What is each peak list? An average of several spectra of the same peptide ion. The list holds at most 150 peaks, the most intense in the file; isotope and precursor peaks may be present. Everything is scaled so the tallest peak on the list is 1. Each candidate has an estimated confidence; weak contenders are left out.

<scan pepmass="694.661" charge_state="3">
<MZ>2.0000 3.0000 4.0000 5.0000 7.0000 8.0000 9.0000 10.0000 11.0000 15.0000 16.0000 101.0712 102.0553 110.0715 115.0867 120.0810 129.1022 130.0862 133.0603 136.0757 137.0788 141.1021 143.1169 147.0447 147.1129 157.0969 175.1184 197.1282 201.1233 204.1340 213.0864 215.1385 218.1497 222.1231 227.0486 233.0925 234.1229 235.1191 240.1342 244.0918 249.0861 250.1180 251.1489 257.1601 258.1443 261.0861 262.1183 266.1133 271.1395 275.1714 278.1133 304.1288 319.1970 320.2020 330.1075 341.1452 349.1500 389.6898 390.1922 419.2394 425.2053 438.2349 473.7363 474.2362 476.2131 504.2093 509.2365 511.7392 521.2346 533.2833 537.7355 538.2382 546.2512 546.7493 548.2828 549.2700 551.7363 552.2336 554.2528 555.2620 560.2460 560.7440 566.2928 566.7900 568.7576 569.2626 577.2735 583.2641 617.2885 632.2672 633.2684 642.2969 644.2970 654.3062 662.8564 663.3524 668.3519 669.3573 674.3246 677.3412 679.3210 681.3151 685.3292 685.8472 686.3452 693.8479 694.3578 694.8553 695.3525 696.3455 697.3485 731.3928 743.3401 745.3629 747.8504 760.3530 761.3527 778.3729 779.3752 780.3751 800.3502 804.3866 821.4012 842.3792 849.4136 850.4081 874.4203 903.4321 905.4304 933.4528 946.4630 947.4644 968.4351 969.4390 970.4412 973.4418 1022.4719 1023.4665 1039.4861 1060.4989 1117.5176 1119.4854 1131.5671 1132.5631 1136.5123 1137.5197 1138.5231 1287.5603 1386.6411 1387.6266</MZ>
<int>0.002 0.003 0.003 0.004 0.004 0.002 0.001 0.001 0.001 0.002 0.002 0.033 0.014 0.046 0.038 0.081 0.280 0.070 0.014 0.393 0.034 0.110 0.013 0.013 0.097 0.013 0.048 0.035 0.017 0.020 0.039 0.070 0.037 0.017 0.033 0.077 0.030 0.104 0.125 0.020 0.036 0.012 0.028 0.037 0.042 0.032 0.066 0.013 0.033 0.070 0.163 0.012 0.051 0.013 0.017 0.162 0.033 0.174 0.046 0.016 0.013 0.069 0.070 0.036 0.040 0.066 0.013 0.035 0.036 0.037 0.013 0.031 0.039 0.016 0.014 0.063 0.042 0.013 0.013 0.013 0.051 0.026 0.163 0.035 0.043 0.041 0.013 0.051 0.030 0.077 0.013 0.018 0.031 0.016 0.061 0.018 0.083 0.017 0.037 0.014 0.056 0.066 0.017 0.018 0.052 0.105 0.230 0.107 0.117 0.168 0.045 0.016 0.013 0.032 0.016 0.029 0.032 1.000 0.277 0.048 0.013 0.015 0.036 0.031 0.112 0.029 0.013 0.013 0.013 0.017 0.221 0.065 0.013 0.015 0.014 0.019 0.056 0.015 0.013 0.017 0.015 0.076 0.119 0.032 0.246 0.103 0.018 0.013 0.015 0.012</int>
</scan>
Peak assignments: 147.1129 = y1 +K | 275.1714 = y2 +Q | 438.2349 = y3 +Y | 566.2928 = y4 +Q | 681.3151 = y5 +D | 778.3729 = y6 +P | 389.6898 = y6++ | 849.4136 = y7 +A | 425.2053 = y7++ | 946.4630 = y8 +P | 473.7363 = y8++ | 1060.4989 = y9 +N | 1386.6411 = y12 +PND | 278.1133 = b2 +YN | 349.1500 = b3 +A | 583.2641 = b5 +PH | 696.3455 = b6 +L | 1022.4719 = b9 +PND | 511.7392 = b9++ | 1136.5123 = b10 +N | 568.7576 = b10++ | 617.2885 = b11++ +P | 968.4351 = b17++ | 129.1022 = y1-H2O | 130.0862 = y1-NH3 | 257.1601 = y2-H2O | 258.1443 = y2-NH3 | 548.2828 = y4-H2O | 549.2700 = y4-NH3 | 760.3530 = y6-H2O | 761.3527 = y6-NH3 | 261.0861 = b2-NH3 | 679.3210 = b6-NH3 | 1119.4854 = b10-NH3 | 560.2460 = b10-NH3++ | 1287.5603 = b12-NH3 | 644.2970 = b12-NH3++ | 250.1180 = a2 | 555.2620 = a5 | 668.3519 = a6 | 213.0864 = internal PD | 235.1191 = internal PH | 244.0918 = internal DQ | 251.1489 = internal HL | 341.1452 = internal PDQ | 419.2394 = internal APHL | 504.2093 = internal PDQY | 509.2365 = internal PAPDQ | 632.2672 = internal PDQYQ | 674.3246 = internal PHLPND | 101.0712 = imm Q | 110.0715 = imm H | 136.0757 = imm Y | 137.0788 = imm Y isotope | 390.1922 = y6++ isotope | 474.2362 = y8++ isotope | 560.7440 = b10-NH3++ isotope | 569.2626 = b10++ isotope | 633.2684 = internal PDQYQ isotope | 669.3573 = a6 isotope | 697.3485 = b6 isotope | 779.3752 = y6 isotope | 780.3751 = y6 2nd isotope | 850.4081 = y7 isotope | 947.4644 = y8 isotope | 1023.4665 = b9 isotope | 1137.5197 = b10 isotope | 1138.5231 = b10 2nd isotope | 1387.6266 = y12 isotope
Call: YNAPHLPNDNPAPDQYQK
Est. probability: 0.99
Share of listed intensity explained: 69%; Protein's organism: Escherichia coli; Order not shown by the fragments: Y1-N2, P4-H5, P7-D9

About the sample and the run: Sample source (organism): Escherichia coli. The method of fragmentation was HCD.